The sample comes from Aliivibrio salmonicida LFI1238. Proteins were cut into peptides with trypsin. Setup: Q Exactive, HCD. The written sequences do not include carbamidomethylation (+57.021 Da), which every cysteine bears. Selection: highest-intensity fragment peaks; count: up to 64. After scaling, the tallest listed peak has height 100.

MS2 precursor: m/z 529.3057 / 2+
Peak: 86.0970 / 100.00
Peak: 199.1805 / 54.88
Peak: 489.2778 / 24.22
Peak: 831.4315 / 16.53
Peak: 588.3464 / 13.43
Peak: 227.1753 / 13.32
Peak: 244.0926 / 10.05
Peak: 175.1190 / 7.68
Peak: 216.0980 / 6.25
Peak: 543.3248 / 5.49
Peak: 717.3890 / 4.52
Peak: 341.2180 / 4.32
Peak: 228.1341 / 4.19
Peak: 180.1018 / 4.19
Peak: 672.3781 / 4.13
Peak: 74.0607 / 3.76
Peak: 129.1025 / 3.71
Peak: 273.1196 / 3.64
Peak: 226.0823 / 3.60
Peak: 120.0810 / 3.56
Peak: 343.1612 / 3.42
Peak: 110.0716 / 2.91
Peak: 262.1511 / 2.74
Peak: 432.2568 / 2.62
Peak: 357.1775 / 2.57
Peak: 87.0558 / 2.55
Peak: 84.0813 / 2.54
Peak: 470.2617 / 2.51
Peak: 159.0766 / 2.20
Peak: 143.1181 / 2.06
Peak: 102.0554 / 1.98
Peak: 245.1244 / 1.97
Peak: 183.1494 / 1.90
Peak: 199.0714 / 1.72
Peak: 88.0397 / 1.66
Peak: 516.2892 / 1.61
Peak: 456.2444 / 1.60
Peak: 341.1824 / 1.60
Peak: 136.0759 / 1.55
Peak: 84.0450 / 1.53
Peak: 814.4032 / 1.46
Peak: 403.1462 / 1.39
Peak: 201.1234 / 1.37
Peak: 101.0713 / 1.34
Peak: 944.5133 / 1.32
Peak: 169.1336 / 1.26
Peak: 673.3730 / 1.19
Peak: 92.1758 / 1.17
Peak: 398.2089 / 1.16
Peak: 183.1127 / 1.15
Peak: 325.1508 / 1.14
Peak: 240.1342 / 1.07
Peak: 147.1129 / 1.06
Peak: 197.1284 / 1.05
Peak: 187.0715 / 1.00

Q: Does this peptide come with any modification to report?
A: Negative.

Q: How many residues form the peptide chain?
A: It has 10 residues.

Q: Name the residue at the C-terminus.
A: Arginine (R)

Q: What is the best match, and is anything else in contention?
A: IINEVGGISR
Confidence in the match: 99%

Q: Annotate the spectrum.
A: immonium L/I 86.0970 | a(2) 199.1805 | y(5) 489.2778 | y(8) 831.4315 | y(6) 588.3464 | b(2) 227.1753 | int(NE) 244.0926 | y(1) 175.1190 | int(NE-CO) 216.0980 | y(7) 717.3890 | b(3) 341.2180 | int(IN) 228.1341 | int(NE-H2O) 226.0823 | int(NEV) 343.1612 | y(2) 262.1511 | y(4) 432.2568 | int(INE) 357.1775 | immonium N 87.0558 | b(4) 470.2617 | immonium E 102.0554 | y(2)-NH3 245.1244 | int(INEV) 456.2444 | immonium E-H2O 84.0450 | y(8)-NH3 814.4032 | int(IS) 201.1234 | y(9) 944.5133 | int(IS-H2O) 183.1127 | int(NEV-H2O) 325.1508

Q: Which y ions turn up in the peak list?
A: y1, y2, y4, y5, y6, y7, y8 and y9.

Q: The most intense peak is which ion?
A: m/z 86.0970 is identified as immonium L/I, representing the immonium ion of leucine or isoleucine.